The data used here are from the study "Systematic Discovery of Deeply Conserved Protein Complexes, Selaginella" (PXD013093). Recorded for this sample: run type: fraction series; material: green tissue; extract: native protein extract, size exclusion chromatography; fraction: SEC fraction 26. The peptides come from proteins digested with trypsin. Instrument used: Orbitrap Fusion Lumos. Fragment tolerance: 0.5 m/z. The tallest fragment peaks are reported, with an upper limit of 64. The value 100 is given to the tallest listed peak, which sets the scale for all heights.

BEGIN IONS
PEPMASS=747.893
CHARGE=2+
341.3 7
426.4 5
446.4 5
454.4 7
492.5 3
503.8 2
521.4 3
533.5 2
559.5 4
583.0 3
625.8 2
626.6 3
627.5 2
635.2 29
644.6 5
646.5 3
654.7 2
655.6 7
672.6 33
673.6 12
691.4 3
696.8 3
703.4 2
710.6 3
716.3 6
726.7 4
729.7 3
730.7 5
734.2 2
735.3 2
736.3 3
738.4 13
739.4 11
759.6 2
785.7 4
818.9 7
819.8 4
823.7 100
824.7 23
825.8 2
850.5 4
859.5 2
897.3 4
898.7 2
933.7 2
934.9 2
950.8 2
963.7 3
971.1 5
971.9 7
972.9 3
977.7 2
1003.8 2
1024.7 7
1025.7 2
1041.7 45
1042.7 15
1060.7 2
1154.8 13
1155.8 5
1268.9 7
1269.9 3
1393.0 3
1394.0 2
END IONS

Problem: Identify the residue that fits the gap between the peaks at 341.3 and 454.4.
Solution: The residue mass of leucine or isoleucine (L/I) is 113.1, which matches the gap of 113.1.

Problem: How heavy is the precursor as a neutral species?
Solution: 1493.771 Da, from (m/z − 1.00728) × 2.

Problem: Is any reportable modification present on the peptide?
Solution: Yes. Modification list: dioxidation on W5 and oxidation on M8.

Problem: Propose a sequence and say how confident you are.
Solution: LLNIW[+31.9898]PSM[+15.9949]FGLR
Estimated confidence: 0.90

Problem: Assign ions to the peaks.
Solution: 492.5: y4, 823.7: y7, 1041.7: y8, 521.4: y8++, 1154.8: y9, 1268.9: y10, 635.2: y10++, 341.3: b3, 454.4: b4, 672.6: b5, 1003.8: b8, 1024.7: y8-NH3, 654.7: b5-H2O, 655.6: b5-NH3, 426.4: a4, 644.6: a5, 673.6: b5 M+1, 824.7: y7 M+1, 1025.7: y8-NH3 M+1, 1042.7: y8 M+1, 1155.8: y9 M+1, 1269.9: y10 M+1

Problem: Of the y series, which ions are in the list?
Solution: y4, y7, y8, y9 and y10.

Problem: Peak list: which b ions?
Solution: b3, b4, b5 and b8.

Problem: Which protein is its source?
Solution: glutathione transferase (SELMODRAFT_445102, D8SFK7), residues 41 to 52; it is shared, with other genes numbering 1.

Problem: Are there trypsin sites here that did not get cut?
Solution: Missed cleavages: none.